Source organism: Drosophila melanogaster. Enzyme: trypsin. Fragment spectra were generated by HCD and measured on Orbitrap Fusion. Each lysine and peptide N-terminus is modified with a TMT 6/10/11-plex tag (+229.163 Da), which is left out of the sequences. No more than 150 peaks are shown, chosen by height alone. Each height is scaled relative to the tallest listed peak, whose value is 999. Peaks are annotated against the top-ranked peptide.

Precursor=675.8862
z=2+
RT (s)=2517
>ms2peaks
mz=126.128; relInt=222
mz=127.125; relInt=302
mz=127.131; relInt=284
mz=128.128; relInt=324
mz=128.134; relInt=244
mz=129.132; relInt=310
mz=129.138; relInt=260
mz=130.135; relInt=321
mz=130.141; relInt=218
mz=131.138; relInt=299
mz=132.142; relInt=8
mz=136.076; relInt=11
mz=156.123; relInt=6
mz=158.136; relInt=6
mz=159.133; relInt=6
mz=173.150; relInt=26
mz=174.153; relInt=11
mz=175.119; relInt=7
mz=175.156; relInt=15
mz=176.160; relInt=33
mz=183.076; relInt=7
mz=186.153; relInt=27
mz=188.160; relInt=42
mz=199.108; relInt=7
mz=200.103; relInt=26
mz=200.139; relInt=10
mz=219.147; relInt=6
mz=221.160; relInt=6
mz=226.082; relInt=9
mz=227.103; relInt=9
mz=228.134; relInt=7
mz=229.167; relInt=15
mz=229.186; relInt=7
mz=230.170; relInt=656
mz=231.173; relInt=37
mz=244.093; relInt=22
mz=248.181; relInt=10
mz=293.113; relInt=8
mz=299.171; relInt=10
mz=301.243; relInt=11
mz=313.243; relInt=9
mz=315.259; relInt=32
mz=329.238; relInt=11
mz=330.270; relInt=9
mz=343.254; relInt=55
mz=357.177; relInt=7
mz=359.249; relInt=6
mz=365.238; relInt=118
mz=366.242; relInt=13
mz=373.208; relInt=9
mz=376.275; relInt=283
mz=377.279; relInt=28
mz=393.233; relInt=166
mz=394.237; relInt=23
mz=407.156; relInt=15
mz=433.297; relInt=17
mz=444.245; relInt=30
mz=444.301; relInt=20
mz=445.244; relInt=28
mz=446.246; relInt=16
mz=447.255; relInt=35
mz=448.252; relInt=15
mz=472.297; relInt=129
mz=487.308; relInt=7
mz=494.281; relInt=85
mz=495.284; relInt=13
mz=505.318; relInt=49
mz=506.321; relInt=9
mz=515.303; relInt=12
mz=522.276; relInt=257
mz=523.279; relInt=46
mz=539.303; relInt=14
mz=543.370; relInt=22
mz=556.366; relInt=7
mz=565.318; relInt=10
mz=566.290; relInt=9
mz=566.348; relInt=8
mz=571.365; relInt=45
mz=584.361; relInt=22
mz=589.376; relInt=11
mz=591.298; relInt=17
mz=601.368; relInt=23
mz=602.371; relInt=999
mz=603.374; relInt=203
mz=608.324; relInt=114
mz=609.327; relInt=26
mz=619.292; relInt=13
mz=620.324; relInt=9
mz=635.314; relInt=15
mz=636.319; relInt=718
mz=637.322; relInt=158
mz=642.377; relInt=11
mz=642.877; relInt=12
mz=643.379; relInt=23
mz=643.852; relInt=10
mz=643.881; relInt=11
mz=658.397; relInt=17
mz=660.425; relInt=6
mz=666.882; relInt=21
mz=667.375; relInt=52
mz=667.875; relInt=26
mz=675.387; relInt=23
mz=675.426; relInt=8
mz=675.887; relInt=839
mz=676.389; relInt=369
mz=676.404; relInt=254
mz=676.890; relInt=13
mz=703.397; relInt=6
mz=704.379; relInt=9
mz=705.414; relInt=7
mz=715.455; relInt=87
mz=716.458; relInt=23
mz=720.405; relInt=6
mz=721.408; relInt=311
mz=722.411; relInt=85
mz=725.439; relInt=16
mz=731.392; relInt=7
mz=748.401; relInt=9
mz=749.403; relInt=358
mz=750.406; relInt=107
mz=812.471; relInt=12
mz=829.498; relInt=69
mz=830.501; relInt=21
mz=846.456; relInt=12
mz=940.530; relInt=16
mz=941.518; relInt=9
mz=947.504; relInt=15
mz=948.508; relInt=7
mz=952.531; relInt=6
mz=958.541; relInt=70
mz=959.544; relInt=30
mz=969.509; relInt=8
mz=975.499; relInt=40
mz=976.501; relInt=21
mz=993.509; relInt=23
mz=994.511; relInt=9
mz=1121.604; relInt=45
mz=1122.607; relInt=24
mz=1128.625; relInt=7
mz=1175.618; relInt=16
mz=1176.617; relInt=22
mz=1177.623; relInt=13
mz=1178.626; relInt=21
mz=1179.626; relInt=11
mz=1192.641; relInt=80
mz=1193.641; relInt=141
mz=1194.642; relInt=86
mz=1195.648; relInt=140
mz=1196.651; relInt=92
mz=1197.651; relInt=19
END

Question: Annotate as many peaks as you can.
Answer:
376.275: y1 +K
505.318: y2 +E
602.371: y3 +P
715.455: y4 +I
829.498: y5 +N
958.541: y6 +E
393.233: b1 +Y
522.276: b2 +E
636.319: b3 +N
749.403: b4 +I
846.456: b5 +P
975.499: b6 +E
359.249: y1-NH3
487.308: y2-H2O
584.361: y3-H2O
812.471: y5-NH3
940.530: y6-H2O
941.518: y6-NH3
619.292: b3-NH3
731.392: b4-H2O
365.238: a1
494.281: a2
608.324: a3
721.408: a4
947.504: a6
666.882: precursor-H2O++
667.375: precursor-NH3++
675.887: precursor++
199.108: int. PE-CO
200.139: int. NI-CO
226.082: int. EN-H2O
227.103: int. PE
228.134: int. NI
244.093: int. EN
357.177: int. ENI
136.076: imm. Y
230.170: intact tag
126.128: tag reporter
127.125: tag reporter
127.131: tag reporter
128.128: tag reporter
128.134: tag reporter
129.132: tag reporter
129.138: tag reporter
130.135: tag reporter
130.141: tag reporter
131.138: tag reporter
132.142: tag reporter iso1
231.173: intact tag iso1
366.242: a1 iso1
377.279: y1 iso1
394.237: b1 iso1
495.284: a2 iso1
506.321: y2 iso1
523.279: b2 iso1
603.374: y3 iso1
609.327: a3 iso1
637.322: b3 iso1
667.875: precursor-NH3++ iso1
676.389: precursor++ iso1
676.890: precursor++ iso2
716.458: y4 iso1
722.411: a4 iso1
750.406: b4 iso1
830.501: y5 iso1
948.508: a6 iso1
959.544: y6 iso1
976.501: b6 iso1

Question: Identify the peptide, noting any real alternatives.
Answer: YENIPEK
Confidence: 99%

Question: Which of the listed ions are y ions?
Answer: y1, y2, y3, y4, y5 and y6.

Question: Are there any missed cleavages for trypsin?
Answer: The peptide contains none.

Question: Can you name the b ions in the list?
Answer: b1, b2, b3, b4, b5 and b6.